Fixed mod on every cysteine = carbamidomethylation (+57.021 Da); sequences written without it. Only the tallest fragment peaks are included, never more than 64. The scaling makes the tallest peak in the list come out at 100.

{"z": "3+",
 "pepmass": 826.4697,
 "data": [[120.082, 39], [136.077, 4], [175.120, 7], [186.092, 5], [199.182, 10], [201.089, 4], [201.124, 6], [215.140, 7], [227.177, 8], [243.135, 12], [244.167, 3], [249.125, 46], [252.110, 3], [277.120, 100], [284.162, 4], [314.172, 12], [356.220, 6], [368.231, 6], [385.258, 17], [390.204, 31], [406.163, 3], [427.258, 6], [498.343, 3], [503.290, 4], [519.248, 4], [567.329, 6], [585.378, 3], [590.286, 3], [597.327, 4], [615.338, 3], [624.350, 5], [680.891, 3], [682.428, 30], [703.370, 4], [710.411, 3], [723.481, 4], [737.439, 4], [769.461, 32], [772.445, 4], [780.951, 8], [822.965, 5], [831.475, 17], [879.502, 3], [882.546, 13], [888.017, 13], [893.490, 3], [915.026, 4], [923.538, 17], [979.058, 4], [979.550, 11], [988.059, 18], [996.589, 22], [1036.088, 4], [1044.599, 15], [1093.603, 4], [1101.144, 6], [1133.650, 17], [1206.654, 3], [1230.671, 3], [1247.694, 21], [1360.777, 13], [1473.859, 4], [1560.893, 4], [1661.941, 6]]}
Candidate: FEILEAITSLLNHNISPSLPLR
Match confidence: secure
Intensity explained: 91%; Bonds covered: 19 of 21; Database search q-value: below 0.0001; Neutral mass: 2476.387 Da
Peak assignments: 175.120 y1 +R; 385.258 y3 +PL; 498.343 y4 +L; 585.378 y5 +S; 682.428 y6 +P; 769.461 y7 +S; 882.546 y8 +I; 996.589 y9 +N; 1133.650 y10 +H; 567.329 y10++; 1247.694 y11 +N; 624.350 y11++; 1360.777 y12 +L; 680.891 y12++; 1473.859 y13 +L; 737.439 y13++; 1560.893 y14 +S; 780.951 y14++; 1661.941 y15 +T; 831.475 y15++; 888.017 y16++ +I; 923.538 y17++ +A; 988.059 y18++ +E; 1044.599 y19++ +L; 1101.144 y20++ +I; 277.120 b2 +FE; 390.204 b3 +I; 503.290 b4 +L; 703.370 b6 +EA; 368.231 y3-NH3; 1230.671 y11-NH3; 772.445 y14-NH3++; 822.965 y15-NH3++; 879.502 y16-NH3++; 915.026 y17-NH3++; 979.058 y18-H2O++; 1036.088 y19-NH3++; 249.125 a2; 199.182 internal IL-CO; 201.089 internal EA; 201.124 internal SL; 215.140 internal IT; 227.177 internal IL; 243.135 internal EI; 252.110 internal NH; 314.172 internal LEA; 356.220 internal EIL; 427.258 internal ILEA; 120.082 imm(F)

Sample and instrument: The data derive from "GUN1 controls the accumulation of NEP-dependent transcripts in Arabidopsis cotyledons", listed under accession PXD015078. Material from Arabidopsis thaliana was analysed. The sample: strain: Col-0; genotype: wild type; material: seedlings (cotyledons); treatment: lincomycin; time: 6 days after sowing; extract: soluble protein fraction. Protease used: trypsin. Data were collected on Q Exactive.